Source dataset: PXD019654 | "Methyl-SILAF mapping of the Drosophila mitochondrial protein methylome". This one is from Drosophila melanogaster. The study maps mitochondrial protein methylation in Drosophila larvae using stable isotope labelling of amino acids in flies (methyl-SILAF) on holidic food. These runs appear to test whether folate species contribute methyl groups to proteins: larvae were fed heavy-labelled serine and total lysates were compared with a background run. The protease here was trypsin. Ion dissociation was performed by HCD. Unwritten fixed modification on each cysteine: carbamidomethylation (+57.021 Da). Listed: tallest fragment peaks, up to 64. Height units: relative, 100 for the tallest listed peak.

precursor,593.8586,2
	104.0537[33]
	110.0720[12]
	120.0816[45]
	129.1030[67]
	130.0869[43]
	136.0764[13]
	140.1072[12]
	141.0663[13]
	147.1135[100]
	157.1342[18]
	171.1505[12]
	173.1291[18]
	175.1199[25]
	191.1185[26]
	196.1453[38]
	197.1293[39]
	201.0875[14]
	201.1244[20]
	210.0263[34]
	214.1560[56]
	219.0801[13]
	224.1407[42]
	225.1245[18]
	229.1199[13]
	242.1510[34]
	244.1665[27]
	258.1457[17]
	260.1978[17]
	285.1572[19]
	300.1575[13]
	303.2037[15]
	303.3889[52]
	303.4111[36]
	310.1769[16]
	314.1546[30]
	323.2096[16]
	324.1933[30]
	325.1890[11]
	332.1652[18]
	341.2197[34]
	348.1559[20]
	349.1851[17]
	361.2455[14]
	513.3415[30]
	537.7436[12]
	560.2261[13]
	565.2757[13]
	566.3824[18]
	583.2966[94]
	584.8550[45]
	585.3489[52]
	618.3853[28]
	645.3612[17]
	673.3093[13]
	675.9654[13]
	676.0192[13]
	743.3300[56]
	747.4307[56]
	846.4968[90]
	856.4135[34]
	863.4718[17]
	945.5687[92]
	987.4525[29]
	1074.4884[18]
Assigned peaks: y1 +K = 147.1135, y2 +I = 260.1978, y3 +T = 361.2455, y5 +KE = 618.3853, y6 +E = 747.4307, y7 +V = 846.4968, y8 +V = 945.5687, b2 +QL = 242.1510, b3 +V = 341.2197, y1-18 = 129.1030, y1-17 = 130.0869, b2-18 = 224.1407, b2-17 = 225.1245, b3-18 = 323.2096, b3-17 = 324.1933, a2 = 214.1560, prec-18^2 = 584.8550, prec-17^2 = 585.3489, internal VE = 229.1199, internal EK = 258.1457
Proposed sequence: QLVVEKETIK - near certain
Chemical formula: C53H95N13O17; Monoisotopic mass: 1185.6969 Da; Intensity explained: 45%; Backbone bonds with an ion: 7 of 9; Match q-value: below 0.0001; Protein's organism: Drosophila melanogaster
Probable second peptide in the scan: LSMLCPHSSR [z=2] - y1 = 175.1199, b2 = 201.1244, b3 = 332.1652, y3 = 349.1851, y5 = 583.2966, y6 = 743.3300, y7 = 856.4135, y8 = 987.4525, y9 = 1074.4884